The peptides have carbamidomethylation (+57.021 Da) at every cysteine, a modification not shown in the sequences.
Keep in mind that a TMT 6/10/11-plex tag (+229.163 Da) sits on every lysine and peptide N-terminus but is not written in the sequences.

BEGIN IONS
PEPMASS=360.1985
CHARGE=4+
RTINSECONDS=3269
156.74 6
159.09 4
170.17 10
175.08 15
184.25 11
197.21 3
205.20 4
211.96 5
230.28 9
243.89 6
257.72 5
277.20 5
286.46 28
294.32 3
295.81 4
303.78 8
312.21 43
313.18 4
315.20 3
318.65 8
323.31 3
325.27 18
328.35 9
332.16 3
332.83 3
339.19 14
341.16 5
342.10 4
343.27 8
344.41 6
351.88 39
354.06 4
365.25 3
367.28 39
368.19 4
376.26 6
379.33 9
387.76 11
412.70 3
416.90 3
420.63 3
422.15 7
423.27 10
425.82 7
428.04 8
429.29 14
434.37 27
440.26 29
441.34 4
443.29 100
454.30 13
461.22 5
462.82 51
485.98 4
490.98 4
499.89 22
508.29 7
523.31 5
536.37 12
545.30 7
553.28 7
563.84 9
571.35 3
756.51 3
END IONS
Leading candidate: HFGWQLQHR (prob. 0.99)
Mods: only the fixed ones
Chemical formula: C64[13C]4H97N20[15N]O14
Monoisotopic mass: 1436.7628 Da
Precursor error: +1.4 ppm
Explained intensity: 59%
From protein: Appr-1-p processing protein (PAPYR_5626, A0ABQ8UHE7)
Position in protein: 69-77
Organism: Paratrimastix pyriformis
Measured neutral mass: 1436.765 Da
Annotation:
175.08 → y1+ +R
312.21 → y2+ +H
440.26 → y3+ +Q
462.82 → y7++
536.37 → y8++ +F
367.28 → b1+ +H
184.25 → b1++
571.35 → b3+ +FG
286.46 → b3++
379.33 → b4++ +W
443.29 → b5++ +Q
499.89 → b6++ +L
563.84 → b7++ +Q
423.27 → y3-NH3+
339.19 → a1+
434.37 → y6++ or b5-H2O++
159.09 → immonium W
368.19 → b1+ M+1
441.34 → y3+ M+1

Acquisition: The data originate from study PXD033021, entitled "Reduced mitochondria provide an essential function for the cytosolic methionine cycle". This one is from Paratrimastix pyriformis. The sample: material: cells; tmt channels: differential centrifugation subcellular fractions (LOPIT). Digestion: trypsin. Mass spectrometer Orbitrap Fusion, fragmentation CID. Low-resolution MS/MS; allow 0.5 m/z on fragment masses.